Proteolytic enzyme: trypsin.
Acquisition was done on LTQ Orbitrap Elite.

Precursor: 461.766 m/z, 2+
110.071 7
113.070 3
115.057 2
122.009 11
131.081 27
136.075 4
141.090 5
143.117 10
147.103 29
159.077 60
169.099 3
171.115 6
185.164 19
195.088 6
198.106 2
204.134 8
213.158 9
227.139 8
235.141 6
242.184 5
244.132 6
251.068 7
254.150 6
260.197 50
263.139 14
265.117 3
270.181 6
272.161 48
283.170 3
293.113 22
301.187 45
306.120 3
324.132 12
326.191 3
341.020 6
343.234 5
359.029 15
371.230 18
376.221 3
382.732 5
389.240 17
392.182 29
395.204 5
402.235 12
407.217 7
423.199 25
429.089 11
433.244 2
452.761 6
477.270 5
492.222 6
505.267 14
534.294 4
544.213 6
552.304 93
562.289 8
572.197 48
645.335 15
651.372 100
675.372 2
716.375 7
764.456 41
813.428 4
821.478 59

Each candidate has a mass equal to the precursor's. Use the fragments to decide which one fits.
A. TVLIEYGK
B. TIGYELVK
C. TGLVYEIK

C, sequence TGLVYEIK. b and y ions matched to peaks: 2 for A, 4 for B and 12 for C.

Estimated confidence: 99%
Peak annotations:
131.08,a2
136.08,immonium Y
143.12,int(GL-CO)
159.08,b2
171.12,int(GL)
185.16,int(LV-CO)
213.16,int(LV)
254.15,b3-H2O
260.20,y2
263.14,int(VY)
265.12,int(YE-CO)
270.18,int(GLV)
272.16,b3
293.11,int(YE)
326.19,y5^2+
343.23,a4
371.23,b4
376.22,int(LVY)
382.73,y6^2+
389.24,y3
392.18,int(VYE)
402.24,y7-H2O^2+
433.24,int(GLVY)
452.76,precursor-H2O^2+
505.27,int(LVYE)
534.29,b5
552.30,y4
651.37,y5
764.46,y6
821.48,y7